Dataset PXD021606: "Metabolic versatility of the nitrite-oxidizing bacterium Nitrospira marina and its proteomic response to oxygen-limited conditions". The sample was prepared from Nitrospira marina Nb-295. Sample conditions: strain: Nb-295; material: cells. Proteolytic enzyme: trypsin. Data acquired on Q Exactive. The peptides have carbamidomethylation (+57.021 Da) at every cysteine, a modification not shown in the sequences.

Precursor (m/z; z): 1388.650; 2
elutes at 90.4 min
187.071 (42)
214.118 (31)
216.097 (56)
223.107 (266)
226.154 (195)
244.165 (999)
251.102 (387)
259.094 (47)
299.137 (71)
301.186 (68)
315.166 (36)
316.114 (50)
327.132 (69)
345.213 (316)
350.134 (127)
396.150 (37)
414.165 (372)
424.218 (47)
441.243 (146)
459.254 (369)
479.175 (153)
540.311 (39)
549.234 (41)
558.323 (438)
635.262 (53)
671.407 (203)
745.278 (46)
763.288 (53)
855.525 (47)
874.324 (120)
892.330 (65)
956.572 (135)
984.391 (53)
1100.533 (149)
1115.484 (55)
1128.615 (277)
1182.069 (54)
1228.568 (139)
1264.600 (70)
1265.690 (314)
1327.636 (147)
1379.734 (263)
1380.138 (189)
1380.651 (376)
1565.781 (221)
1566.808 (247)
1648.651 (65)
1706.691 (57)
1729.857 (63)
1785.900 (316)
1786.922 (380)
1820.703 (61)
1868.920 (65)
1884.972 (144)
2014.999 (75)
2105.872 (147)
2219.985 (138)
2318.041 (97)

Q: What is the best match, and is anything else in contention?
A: SYYYGEEVGYWNHGDTALIVNTPK [99%]

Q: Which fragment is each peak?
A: 187.071 (int(GE)), 214.118 (int(VN)), 216.097 (int(NT)), 223.107 (a2), 226.154 (y2-18), 244.165 (y2), 251.102 (b2), 299.137 (int(YY-28)), 315.166 (int(VNT)), 316.114 (int(GEE)), 327.132 (int(YY)), 345.213 (y3), 350.134 (int(YGE)), 396.150 (b3-18), 414.165 (b3), 441.243 (y4-18), 459.254 (y4), 479.175 (int(YGEE)), 540.311 (y5-18), 558.323 (y5), 671.407 (y6), 745.278 (b6-18), 763.288 (b6), 855.525 (y8), 874.324 (b7-18), 892.330 (b7), 956.572 (y9), 1100.533 (y20^2), 1128.615 (y11), 1182.069 (y21^2), 1265.690 (y12), 1379.734 (y13), 1380.138 (precursor-17^2), 1380.651 (precursor-17^2 iso1), 1565.781 (y14), 1648.651 (b13), 1785.900 (y16), 1820.703 (b15), 1884.972 (y17), 2105.872 (b18), 2318.041 (b20)